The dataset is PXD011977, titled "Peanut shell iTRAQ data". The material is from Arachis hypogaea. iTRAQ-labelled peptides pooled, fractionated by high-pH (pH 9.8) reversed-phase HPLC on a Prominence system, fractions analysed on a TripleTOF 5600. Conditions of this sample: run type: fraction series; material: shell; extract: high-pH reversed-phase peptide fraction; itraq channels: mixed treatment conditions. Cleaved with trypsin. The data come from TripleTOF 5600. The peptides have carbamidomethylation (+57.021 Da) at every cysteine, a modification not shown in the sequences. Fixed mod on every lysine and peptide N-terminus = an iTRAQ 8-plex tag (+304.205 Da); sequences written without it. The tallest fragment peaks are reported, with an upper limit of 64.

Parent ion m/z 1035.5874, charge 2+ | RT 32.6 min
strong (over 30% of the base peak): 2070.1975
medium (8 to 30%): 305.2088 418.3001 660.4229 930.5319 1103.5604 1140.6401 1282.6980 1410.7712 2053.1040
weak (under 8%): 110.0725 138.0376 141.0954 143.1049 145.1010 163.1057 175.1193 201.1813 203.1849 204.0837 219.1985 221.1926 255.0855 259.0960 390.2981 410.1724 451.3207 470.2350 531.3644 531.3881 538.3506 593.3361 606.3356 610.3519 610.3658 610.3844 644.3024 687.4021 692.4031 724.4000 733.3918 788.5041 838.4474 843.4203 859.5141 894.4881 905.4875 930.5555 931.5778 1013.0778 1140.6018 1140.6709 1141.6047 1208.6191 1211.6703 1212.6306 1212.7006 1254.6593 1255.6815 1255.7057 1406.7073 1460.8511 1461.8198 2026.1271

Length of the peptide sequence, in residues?
Length: 16 residues.

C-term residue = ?
Arginine [R].

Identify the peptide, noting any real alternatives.
LLEQAAPSAQFPPLQR, probability 99%

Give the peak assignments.
175.1193: y1, 390.2981: a1, 418.3001: b1, 531.3881: b2, 593.3361: y5-NH3, 606.3356: y11^2, 610.3658: y5, 660.4229: b3, 859.5141: b5, 930.5555: b6, 1140.6018: y10, 1211.6703: y11, 1282.6980: y12, 1410.7712: y13

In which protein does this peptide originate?
Nuclear pore protein (Ahy_A08g040229, A0A445BYJ1), residues 19 to 34 (other genes whose proteins hold it: 1).

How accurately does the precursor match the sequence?
The deviation from the calculated m/z of 1035.5861 is +1.3 ppm.